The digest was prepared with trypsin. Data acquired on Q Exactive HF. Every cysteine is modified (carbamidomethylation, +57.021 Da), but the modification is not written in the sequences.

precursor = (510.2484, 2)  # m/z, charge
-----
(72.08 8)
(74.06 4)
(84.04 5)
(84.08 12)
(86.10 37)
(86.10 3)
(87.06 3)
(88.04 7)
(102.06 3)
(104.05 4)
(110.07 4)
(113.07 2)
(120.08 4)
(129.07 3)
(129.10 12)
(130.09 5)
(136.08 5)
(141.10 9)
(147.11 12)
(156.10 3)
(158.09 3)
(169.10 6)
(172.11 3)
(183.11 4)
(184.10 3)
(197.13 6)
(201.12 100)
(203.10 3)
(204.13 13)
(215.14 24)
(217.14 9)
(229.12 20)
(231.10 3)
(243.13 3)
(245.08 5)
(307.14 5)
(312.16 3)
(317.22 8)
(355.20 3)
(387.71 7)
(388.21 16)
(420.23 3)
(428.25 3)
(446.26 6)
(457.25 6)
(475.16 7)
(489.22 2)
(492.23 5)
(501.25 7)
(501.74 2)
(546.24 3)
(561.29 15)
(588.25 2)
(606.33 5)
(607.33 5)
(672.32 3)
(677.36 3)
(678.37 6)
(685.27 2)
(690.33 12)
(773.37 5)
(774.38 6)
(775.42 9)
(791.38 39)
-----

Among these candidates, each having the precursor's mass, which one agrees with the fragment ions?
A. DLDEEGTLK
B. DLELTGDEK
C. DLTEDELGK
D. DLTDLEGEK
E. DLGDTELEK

Answer: C

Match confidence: confident, 99%
Ions assigned: {"imm T": 74.06, "imm E-H2O": 84.04, "imm K-NH3": 84.08, "imm L/I": 86.10, "a1": 88.04, "imm E": 102.06, "y1-H2O": 129.10, "y1-NH3": 130.09, "y1": 147.11, "int LT-H2O": 197.13, "a2": 201.12, "int TE-CO": 203.10, "y2": 204.13, "int LT": 215.14, "b2": 229.12, "int TE": 231.10, "int EL": 243.13, "int ED": 245.08, "b3-H2O": 312.16, "y3": 317.22, "y4-H2O": 428.25, "y4": 446.26, "int TEDE": 475.16, "y5": 561.29, "y6-H2O": 672.32, "y6": 690.33, "y7-H2O": 773.37, "y7": 791.38}